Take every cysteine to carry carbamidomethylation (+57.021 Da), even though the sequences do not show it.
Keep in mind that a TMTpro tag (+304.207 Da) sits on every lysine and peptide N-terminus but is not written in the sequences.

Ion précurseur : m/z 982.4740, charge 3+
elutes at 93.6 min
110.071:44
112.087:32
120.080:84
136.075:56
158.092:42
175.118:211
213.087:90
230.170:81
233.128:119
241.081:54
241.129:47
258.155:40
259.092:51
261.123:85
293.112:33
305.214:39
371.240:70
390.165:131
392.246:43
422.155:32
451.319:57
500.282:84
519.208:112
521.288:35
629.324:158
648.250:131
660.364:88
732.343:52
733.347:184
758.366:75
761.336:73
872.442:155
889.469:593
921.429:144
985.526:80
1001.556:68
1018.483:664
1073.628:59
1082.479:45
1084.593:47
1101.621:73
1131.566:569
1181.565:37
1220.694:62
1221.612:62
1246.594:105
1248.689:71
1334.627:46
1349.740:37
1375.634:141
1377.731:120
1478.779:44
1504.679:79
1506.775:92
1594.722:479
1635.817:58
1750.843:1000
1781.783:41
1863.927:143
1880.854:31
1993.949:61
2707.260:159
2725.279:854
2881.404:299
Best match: SERPDLVFEEEDLPYEEEIM[Oxidation]R
ID confidence: 99%
Other candidates: nothing close
Calculated monoisotopic mass: 2944.3973 Da
Precursor mass error: +1.0 ppm
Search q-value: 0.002
Species: Mus musculus
Ion assignments:
y1: 175.12
y8: 1082.48
b1: 392.25
b2: 521.29
b5: 889.47
b7: 1101.62
b8: 1248.69
b9: 1377.73
b10: 1506.78
b11: 1635.82
b12: 1750.84
b13: 1863.93
y1-NH3: 158.09
y2-CH4SO: 258.16
y3-CH4SO: 371.24
y4-CH4SO: 500.28
y5-CH4SO: 629.32
y6-CH4SO: 758.37
y7-CH4SO: 921.43
y8-CH4SO: 1018.48
y9-CH4SO: 1131.57
y10-CH4SO: 1246.59
y11-CH4SO: 1375.63
y12-CH4SO: 1504.68
b3-NH3: 660.36
b5-NH3: 872.44
b6-NH3: 985.53
b7-NH3: 1084.59
a7: 1073.63
a8: 1220.69
a9: 1349.74
a10: 1478.78
int PYE: 390.17
int YEE: 422.16
int PYEE: 519.21
int PYEEE: 648.25
int PYEEEI: 761.34
R-NH3 immonium: 112.09
F immonium: 120.08
Y immonium: 136.08
cleaved tag: 305.21

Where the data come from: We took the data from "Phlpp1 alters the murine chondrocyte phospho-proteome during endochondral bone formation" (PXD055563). Origin (species): Mus musculus. Sample conditions: material: chondrocytes; extract: total protein (unenriched); fraction: 04. Protease used: trypsin. Instrument of acquisition: Orbitrap Fusion Lumos.